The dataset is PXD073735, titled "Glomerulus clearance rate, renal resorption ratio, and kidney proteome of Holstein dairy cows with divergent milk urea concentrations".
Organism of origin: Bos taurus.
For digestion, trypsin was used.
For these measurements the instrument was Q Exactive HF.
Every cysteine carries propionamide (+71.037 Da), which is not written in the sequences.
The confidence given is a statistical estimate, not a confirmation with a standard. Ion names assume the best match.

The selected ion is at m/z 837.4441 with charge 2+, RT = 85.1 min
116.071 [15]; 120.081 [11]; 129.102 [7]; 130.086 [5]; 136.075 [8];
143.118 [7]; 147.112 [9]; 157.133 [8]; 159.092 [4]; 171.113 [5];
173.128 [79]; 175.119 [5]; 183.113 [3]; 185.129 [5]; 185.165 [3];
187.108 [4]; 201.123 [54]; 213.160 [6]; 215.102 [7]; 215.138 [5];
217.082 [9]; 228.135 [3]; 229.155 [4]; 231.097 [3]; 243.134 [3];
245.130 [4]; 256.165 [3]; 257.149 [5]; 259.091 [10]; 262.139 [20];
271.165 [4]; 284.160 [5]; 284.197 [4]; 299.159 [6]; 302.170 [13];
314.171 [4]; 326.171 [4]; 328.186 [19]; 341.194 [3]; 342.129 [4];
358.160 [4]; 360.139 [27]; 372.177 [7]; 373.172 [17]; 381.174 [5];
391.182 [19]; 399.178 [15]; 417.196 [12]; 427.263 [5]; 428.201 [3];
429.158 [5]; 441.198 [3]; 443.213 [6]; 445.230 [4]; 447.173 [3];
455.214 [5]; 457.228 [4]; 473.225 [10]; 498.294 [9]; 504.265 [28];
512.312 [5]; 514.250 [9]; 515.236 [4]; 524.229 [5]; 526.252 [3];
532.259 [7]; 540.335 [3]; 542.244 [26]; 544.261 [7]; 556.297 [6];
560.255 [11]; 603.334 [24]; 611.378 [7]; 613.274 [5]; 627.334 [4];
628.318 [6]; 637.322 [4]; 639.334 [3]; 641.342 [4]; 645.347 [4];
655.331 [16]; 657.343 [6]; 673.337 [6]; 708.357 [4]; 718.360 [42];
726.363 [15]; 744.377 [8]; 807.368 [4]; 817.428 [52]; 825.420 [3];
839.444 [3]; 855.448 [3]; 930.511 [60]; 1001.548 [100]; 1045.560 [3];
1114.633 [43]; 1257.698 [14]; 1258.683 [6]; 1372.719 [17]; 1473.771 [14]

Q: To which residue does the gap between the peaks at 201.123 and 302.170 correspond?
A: Observed 101.047, residue mass 101.048, matched to threonine (T).

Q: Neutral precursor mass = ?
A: 1672.874 Da, which is the difference m/z − 1.00728 multiplied by 2.

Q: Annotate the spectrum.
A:
147.112 → y1
262.139 → y2
391.182 → y3
504.265 → y4
603.334 → y5
718.360 → y6
817.428 → y7
930.511 → y8
1001.548 → y9
1114.633 → y10
1257.698 → y11
1372.719 → y12
1473.771 → y13
201.123 → b2
302.170 → b3
417.196 → b4
560.255 → b5
673.337 → b6
744.377 → b7
129.102 → y1-H2O
130.086 → y1-NH3
373.172 → y3-H2O
183.113 → b2-H2O
284.160 → b3-H2O
542.244 → b5-H2O
655.331 → b6-H2O
726.363 → b7-H2O
839.444 → b8-H2O
173.128 → a2
532.259 → a5
645.347 → a6
157.133 → internal-LA-CO
185.129 → internal-LA
185.165 → internal-LV-CO
187.108 → internal-VD-CO
213.160 → internal-LV
215.102 → internal-VD
215.138 → internal-LT
217.082 → internal-TD
229.155 → internal-E[Methyl]L-CO
231.097 → internal-DE[Methyl]-CO
243.134 → internal-LE
257.149 → internal-E[Methyl]L
259.091 → internal-DE[Methyl]
284.197 → internal-ALV
314.171 → internal-VDV
328.186 → internal-E[Methyl]LA
342.129 → internal-TDE[Methyl]-H2O
358.160 → internal-LED
360.139 → internal-TDE[Methyl]
372.177 → internal-DE[Methyl]L
443.213 → internal-DE[Methyl]LA
457.228 → internal-DVLE
473.225 → internal-LTDE[Methyl]

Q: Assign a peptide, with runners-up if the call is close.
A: SLTDE[Methyl]LALVDVLEDK
Assignment confidence: fairly high

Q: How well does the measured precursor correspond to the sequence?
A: A theoretical m/z of 837.4458 puts the error at -2.1 ppm.

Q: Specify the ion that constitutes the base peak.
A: m/z 1001.548 = y9; the last 9 residues (ALVDVLEDK), charge 1+.

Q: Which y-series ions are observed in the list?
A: y1, y2, y3, y4, y5, y6, y7, y8, y9, y10, y11, y12 and y13.